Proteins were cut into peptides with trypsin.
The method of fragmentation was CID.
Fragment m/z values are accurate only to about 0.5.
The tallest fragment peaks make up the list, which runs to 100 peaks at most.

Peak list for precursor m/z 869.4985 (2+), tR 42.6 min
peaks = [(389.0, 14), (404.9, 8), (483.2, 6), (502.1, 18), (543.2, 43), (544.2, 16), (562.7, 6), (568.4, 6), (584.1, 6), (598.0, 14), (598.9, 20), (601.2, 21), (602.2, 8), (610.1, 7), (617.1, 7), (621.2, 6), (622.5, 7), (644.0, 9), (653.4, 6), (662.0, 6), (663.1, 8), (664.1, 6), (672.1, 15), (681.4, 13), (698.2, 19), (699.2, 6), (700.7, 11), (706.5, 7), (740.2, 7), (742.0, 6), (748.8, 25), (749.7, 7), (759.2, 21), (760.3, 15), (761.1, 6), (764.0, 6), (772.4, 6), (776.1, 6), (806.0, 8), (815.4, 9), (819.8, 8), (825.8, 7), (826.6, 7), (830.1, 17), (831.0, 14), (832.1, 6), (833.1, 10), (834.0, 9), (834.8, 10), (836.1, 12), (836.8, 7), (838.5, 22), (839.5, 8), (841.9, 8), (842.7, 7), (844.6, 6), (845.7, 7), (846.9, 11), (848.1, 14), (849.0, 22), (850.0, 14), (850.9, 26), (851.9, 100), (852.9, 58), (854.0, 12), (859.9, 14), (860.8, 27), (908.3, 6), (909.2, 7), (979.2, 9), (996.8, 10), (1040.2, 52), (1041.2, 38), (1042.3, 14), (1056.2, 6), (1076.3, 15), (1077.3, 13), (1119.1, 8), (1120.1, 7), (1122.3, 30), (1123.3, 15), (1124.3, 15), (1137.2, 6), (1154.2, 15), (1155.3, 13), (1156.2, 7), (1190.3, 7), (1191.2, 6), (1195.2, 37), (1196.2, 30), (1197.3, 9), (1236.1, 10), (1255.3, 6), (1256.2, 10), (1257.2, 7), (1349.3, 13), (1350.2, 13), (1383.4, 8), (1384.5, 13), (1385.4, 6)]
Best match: KLIGATNPLASEPGTIR
Assignment confidence: 50%
Close rivals: KIIGATNPLASEPGTIR, 50%
Observed mass: 1736.982 Da
Peak labels, assuming the first: y3 at 389.0; y5 at 543.2; y6 at 672.1; y7 at 759.2; y8 at 830.1; y10 at 1040.2; y11 at 1154.2; y14 at 1383.4; y15^2 at 748.8; b5 at 483.2; b6 at 584.1; b7 at 698.2; b9 at 908.3; b10 at 979.2; b12 at 1195.2; y5 13C at 544.2; b7 13C at 699.2; y10 13C at 1041.2; y11 13C at 1155.3; b12 13C at 1196.2